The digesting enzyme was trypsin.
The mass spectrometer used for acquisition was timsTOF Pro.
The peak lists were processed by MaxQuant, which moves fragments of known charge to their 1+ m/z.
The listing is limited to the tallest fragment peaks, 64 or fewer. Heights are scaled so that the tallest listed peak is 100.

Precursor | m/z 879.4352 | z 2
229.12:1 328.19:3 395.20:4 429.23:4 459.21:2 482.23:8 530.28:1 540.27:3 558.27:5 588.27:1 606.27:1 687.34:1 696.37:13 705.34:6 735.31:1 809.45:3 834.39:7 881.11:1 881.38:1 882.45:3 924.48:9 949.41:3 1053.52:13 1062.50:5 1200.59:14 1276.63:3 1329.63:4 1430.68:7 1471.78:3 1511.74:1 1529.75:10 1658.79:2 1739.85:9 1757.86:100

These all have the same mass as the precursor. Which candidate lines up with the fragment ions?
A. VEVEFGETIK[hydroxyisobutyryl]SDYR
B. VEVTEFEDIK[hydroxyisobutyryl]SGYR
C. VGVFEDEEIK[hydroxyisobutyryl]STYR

B.

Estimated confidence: good
Marked peaks:
ion	m/z
b2	229.12
b3	328.19
y3	395.20
b4	429.23
internal EVTE	459.21
y4	482.23
a5	530.28
b5-H2O	540.27
b5	558.27
b6-H2O	687.34
y5	696.37
b6	705.34
y6	809.45
b7	834.39
y7	924.48
b8	949.41
y8	1053.52
b9	1062.50
y9	1200.59
b10	1276.63
y10	1329.63
y11	1430.68
y12-H2O	1511.74
y12	1529.75
y13	1658.79
p	1757.86